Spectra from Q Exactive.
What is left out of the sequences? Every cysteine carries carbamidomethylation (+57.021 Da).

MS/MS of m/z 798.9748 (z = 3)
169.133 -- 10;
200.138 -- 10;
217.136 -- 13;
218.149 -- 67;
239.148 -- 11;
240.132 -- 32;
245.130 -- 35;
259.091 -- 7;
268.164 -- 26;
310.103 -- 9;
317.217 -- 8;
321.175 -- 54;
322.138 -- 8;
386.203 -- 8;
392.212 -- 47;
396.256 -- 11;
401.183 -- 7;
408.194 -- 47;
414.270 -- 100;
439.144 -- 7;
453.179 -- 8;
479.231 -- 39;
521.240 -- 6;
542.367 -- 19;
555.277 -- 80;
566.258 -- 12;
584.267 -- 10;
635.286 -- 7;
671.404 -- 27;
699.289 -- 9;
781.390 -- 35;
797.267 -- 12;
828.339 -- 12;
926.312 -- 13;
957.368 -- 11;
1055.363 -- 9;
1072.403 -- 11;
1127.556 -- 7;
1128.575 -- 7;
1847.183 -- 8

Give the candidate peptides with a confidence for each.
KQES[+79.9663]EDEEDES[+79.9663]EEEKPVAK
Confidence in the match: 0.99

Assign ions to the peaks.
200.138 (y2-18) | 218.149 (y2) | 239.148 (b2-18) | 240.132 (b2-17) | 259.091 (internal EE) | 268.164 (internal PVA) | 317.217 (y3) | 386.203 (b3) | 392.212 (y7-17^2+) | 396.256 (y4-18) | 414.270 (y4) | 542.367 (y5) | 584.267 (b5-98) | 671.404 (y6) | 699.289 (b6-98) | 797.267 (b6) | 828.339 (b7-98) | 926.312 (b7) | 957.368 (b8-98) | 1055.363 (b8) | 1072.403 (b9-98) | 1127.556 (y10-98) | 1128.575 (y10-98 M+1)

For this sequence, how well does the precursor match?
Theoretical m/z = 798.9752, thus error = -0.5 ppm.